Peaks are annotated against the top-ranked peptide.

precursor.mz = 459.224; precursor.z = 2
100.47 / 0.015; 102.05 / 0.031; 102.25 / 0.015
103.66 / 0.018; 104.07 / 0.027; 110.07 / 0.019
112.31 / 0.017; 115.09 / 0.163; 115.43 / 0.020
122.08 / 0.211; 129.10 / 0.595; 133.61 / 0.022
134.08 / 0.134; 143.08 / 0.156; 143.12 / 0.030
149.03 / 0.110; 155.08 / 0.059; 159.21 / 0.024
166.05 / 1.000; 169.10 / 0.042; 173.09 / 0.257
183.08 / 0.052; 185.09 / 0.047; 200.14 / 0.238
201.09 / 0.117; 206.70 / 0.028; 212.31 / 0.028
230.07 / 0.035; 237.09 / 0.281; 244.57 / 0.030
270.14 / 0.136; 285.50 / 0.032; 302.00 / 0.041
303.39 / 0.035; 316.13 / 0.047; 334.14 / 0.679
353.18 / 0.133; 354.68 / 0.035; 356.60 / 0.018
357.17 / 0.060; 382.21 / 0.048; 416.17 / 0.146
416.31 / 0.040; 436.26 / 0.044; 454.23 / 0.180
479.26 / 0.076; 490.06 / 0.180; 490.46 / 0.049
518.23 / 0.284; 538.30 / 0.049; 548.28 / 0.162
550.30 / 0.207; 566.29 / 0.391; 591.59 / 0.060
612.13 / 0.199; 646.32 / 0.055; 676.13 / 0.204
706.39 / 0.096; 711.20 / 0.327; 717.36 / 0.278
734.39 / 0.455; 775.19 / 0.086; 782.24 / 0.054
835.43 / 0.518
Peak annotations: 102.05 [a1]; 115.09 [int AA-CO]; 143.08 [int AA]; 166.05 [y1]; 169.10 [int PA]; 173.09 [a2]; 183.08 [b2-H2O]; 185.09 [int PS]; 200.14 [int AK]; 201.09 [b2]; 237.09 [y2]; 270.14 [y3-CH4SO]; 316.13 [y3-H2O]; 334.14 [y3]; 353.18 [int PSPA]; 357.17 [y4-CH4SO]; 382.21 [b4-H2O]; 454.23 [y5-CH4SO]; 479.26 [b5-H2O]; 518.23 [y5]; 566.29 [b6-H2O]; 646.32 [y6]; 717.36 [y7]; 734.39 [b8-H2O]
Candidate peptides:
#1 EAAKPSPAM(ox) [high, 99%]
Cleavages seen: 6 of 8 | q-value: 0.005 | Species: Homo sapiens | Precursor neutral mass: 916.433 Da | Stretches of unproven order: E1-A2, P5-S6

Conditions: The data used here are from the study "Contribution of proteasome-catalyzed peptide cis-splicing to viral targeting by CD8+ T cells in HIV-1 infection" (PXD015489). Origin (species): Homo sapiens. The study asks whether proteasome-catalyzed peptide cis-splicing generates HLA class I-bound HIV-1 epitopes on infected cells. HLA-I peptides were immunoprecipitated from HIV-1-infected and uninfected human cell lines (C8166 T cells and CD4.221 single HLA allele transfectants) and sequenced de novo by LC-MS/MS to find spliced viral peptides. Cells lysed, HLA-I complexes immunoprecipitated with W6/32, peptides acid-eluted, RP-HPLC fractionated (odd/even pools without beta2-microglobulin), label-free LC-MS/MS on Orbitrap Fusion Lumos with de novo sequencing. Sample conditions: strain: CD4.221 HLA-C*03:03 transfectant; material: B cell line cells; treatment: HIV-1 NL4-3 infection; extract: HLA class I-bound peptides (W6/32 immunoprecipitation). No protease was used to prepare these peptides. The spectra were recorded on Orbitrap Fusion Lumos.